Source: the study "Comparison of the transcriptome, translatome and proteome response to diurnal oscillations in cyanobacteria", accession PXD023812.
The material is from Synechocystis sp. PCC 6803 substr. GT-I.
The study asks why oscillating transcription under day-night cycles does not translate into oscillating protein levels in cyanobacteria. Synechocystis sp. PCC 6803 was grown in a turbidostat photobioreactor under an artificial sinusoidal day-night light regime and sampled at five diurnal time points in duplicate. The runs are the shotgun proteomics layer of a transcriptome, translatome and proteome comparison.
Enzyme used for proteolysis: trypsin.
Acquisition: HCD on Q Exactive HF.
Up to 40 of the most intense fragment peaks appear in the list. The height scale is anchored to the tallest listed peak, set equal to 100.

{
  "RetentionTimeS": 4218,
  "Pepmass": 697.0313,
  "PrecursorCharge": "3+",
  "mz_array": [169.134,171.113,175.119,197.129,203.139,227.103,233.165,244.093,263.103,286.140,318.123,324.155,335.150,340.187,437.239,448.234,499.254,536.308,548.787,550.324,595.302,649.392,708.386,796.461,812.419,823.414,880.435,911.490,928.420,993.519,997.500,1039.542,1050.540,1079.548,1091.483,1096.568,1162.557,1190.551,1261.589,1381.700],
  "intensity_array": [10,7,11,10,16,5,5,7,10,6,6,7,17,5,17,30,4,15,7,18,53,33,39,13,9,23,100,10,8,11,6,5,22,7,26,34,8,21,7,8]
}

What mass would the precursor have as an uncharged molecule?
2088.072 Da, i.e. (m/z − 1.00728) × 3.

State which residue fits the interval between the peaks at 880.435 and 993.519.
It works out to 113.084, which fits leucine or isoleucine (L/I) (residue mass 113.084).

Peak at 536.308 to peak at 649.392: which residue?
The gap is 113.084, which matches leucine or isoleucine (L/I), residue mass 113.084.

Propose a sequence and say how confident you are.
{"VPPEIIFDQGLGDLFIC[Carbamidomethyl]R": "very high, 98%"}

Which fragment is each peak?
mz,ion
175.119,y1
335.150,y2
448.234,y3
595.302,y4
708.386,y5
823.414,y6
880.435,y7
993.519,y8
1050.540,y9
197.129,b2
536.308,b5
649.392,b6
796.461,b7
911.490,b8
1039.542,b9
1096.568,b10
1381.700,b13
318.123,y2-17
1079.548,b10-17
169.134,a2
171.113,internal GL
227.103,internal PE
244.093,internal DQ
263.103,internal FD
286.140,internal LGD
324.155,internal PPE
340.187,internal PEI
437.239,internal PPEI
550.324,internal PPEII

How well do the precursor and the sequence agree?
The computed m/z is 697.0311; the error is therefore +0.3 ppm.

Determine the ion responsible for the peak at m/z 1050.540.
m/z 1050.540 represents y9, namely the last 9 residues (GLGDLFICR), charge 1+.